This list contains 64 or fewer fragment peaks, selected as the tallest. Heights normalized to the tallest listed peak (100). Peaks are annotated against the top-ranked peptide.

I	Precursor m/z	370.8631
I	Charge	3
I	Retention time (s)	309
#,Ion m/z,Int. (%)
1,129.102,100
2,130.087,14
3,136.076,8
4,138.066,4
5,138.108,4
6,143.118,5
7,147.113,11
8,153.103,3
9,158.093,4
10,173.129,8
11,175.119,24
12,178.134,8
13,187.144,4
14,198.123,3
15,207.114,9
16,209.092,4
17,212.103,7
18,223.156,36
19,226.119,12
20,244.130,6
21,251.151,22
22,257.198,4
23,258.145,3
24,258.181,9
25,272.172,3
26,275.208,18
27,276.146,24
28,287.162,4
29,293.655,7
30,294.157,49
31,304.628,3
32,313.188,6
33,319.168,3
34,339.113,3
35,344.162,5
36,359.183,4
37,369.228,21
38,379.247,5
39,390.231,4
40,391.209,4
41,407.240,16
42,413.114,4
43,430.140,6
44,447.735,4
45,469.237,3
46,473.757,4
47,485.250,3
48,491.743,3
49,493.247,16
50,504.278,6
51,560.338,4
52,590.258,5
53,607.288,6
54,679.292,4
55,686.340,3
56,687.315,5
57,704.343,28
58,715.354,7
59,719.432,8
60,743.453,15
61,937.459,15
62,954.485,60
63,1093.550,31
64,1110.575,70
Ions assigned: y1 +K at 147.113; y2 +K at 275.208; y2²⁺ at 138.108; y4 +CD at 493.247; y5 +N at 607.288; y6 +P at 704.343; y8 +HI at 954.485; b3 +GVH at 294.157; b4 +I at 407.240; y1-NH3 at 130.087; y2-H2O at 257.198; y2-NH3 at 258.181; y5-NH3 at 590.258; y6-NH3 at 687.315; y6-NH3²⁺ at 344.162; y8-NH3 at 937.459; y8-NH3²⁺ at 469.237; b3-H2O at 276.146; a2 at 129.102; a4 at 379.247; precursor at 1110.575; internal PN at 212.103; internal HI-CO at 223.156; internal DK at 244.130; internal HI at 251.151; internal PNCD at 430.140
Hits:
- GVHIPNCDKK - high
Modifications: none
Formula: C47H79N15O14S
Error: +2.1 ppm
Intensity explained: 68%
From protein: Insulin-like growth factor-binding protein 3 (IGFBP3, A0A0D9RTA6)
Position in protein: 234-243
Order taken from the database: G1-V2, C7-D8

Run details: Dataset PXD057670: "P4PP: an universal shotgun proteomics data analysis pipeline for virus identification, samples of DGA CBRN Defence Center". The sample: strain: Vero; material: cell culture supernatant; extract: SP3 bead-based trypsin digest. The peptides come from proteins digested with trypsin. Acquired on Q Exactive.